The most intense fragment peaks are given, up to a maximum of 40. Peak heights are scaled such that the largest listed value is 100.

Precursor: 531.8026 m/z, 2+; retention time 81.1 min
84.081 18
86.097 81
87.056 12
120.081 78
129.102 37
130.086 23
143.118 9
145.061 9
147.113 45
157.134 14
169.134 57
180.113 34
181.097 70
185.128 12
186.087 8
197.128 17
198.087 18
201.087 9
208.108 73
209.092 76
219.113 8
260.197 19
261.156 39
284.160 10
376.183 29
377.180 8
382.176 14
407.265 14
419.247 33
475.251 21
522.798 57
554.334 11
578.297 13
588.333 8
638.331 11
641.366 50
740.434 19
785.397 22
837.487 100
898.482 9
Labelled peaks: y1 (147.113), y2 (260.197), y3 (407.265), y4 (554.334), y5 (641.366), y6 (740.434), y7 (837.487), y7^2 (419.247), y1-H2O (129.102), y1-NH3 (130.086), b2-H2O (208.108), b2-NH3 (209.092), b6-H2O (638.331), b7-H2O (785.397), b8-H2O (898.482), precursor-H2O^2 (522.798), PV-CO internal (169.134), PV internal (197.128), PVS internal (284.160), SFF internal (382.176), PVSFF internal (578.297), imm. K-NH3 (84.081), imm. L/I (86.097), imm. F (120.081)
Best candidate: QPPVSFFLK - confident, 99%
Mods: none
Elemental formula: C53H79N11O12
Calculated mass: 1061.5910 Da
Mass error: -0.3 ppm

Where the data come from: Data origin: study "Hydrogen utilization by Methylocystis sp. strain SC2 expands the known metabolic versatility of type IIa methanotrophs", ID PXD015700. The material is from Methylocystis hydrogenophila. Conditions of this sample: strain: SC2; material: cells. Protease for the digest: trypsin. Instrument of acquisition: Q Exactive.